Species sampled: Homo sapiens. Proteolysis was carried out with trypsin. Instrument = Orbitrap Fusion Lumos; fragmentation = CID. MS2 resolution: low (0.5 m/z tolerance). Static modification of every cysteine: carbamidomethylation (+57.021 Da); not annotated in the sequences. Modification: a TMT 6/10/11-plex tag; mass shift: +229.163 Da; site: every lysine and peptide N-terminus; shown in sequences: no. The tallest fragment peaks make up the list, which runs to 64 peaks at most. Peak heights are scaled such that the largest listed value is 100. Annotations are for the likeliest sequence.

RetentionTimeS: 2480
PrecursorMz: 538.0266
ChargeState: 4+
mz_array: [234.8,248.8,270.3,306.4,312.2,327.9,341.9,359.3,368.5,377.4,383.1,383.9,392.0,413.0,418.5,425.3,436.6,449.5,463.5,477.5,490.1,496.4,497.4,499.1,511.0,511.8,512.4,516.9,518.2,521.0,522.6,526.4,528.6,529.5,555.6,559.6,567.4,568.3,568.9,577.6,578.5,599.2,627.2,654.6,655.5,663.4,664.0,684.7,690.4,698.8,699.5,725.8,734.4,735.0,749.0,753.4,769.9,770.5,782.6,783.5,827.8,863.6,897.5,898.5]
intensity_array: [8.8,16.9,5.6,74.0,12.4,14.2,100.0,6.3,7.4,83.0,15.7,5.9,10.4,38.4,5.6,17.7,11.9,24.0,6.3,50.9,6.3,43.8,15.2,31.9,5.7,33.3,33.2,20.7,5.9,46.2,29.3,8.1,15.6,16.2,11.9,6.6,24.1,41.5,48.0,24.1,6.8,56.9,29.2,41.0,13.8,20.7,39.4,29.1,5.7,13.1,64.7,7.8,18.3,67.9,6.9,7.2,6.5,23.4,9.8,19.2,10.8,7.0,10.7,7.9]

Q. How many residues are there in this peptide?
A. 18 residues long.

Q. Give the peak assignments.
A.
312.2: y2
425.3: y3
567.4: y5
654.6: y6
327.9: y6²⁺
782.6: y7
392.0: y7²⁺
897.5: y8
449.5: y8²⁺
499.1: y9²⁺
555.6: y10²⁺
599.2: y11²⁺
663.4: y12²⁺
698.8: y13²⁺
734.4: y14²⁺
769.9: y15²⁺
359.3: b1
306.4: b3²⁺
341.9: b4²⁺
753.4: b5
377.4: b5²⁺
413.0: b6²⁺
477.5: b7²⁺
521.0: b8²⁺
577.6: b9²⁺
627.2: b10²⁺
684.7: b11²⁺
248.8: b2²⁺ or y4²⁺
496.4: y4 or b2
827.8: y16²⁺ or b14²⁺
655.5: y6 M+1
898.5: y8 M+1

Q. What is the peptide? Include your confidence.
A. EHDAAAESLVDQSAALHR (confidence 99%)

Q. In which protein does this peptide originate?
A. Suppressor of IKBKE 1 (SIKE1, Q9BRV8), residues 21 to 38.

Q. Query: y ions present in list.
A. y2, y3, y5, y6, y7, y8, y9, y10, y11, y12, y13, y14 and y15.